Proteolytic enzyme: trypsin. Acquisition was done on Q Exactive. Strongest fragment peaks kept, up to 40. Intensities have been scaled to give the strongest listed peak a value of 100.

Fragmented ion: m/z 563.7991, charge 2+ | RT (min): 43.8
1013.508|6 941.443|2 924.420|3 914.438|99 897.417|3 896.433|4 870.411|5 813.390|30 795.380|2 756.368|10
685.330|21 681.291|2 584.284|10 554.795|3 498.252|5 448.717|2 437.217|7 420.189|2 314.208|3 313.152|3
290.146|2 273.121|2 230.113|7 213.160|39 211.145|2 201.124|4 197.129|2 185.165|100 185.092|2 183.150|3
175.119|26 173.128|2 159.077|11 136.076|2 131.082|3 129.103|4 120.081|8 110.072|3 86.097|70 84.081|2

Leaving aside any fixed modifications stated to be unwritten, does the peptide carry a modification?
None.

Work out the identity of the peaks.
{"y1": 175.119, "y2": 290.146, "y3": 437.217, "y4": 584.284, "y5": 685.330, "y6": 756.368, "y7": 813.390, "y8": 914.438, "y9": 1013.508, "b2": 213.160, "b3": 314.208, "y2-NH3": 273.121, "y3-NH3": 420.189, "y7-H2O": 795.380, "y8-H2O": 896.433, "y8-NH3": 897.417, "y8-H2O++": 448.717, "y9-H2O++": 498.252, "a2": 185.165, "precursor-H2O++": 554.795, "int. TG-CO": 131.082, "int. TG": 159.077, "int. VT-CO": 173.128, "int. VT": 201.124, "int. TGA": 230.113, "Imm-L/I": 86.097, "Imm-F": 120.081}

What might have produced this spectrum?
LVTGATFFDR
Assignment confidence: 99%
Runners-up: none

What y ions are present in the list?
y1, y2, y3, y4, y5, y6, y7, y8 and y9.